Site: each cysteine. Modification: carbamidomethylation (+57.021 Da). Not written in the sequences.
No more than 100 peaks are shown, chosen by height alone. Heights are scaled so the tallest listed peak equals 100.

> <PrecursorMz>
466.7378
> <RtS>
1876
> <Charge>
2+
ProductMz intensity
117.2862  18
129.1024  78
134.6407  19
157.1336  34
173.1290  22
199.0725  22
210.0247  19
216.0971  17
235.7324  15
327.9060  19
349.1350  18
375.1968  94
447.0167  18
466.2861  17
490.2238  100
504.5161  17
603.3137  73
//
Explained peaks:
129.1024 → y1-H2O
199.0725 → b2-H2O
375.1968 → y4
490.2238 → y5
603.3137 → y6
Candidate sequences:
  ESLLDGGNK (0.90)
Modified residues: none; Calculated mass: 931.4611 Da; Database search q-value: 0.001; Observed mass: 931.461 Da; Residues the ladder does not order: E1-L3, G6-K9

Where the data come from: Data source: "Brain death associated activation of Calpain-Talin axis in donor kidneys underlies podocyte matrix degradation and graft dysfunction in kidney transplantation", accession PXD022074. Species of origin: Homo sapiens. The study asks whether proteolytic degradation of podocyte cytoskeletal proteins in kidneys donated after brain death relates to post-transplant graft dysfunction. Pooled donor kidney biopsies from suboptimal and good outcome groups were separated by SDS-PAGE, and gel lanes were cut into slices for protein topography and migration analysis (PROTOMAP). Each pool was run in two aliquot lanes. Digestion: trypsin. Note that the instrument was Q Exactive HF.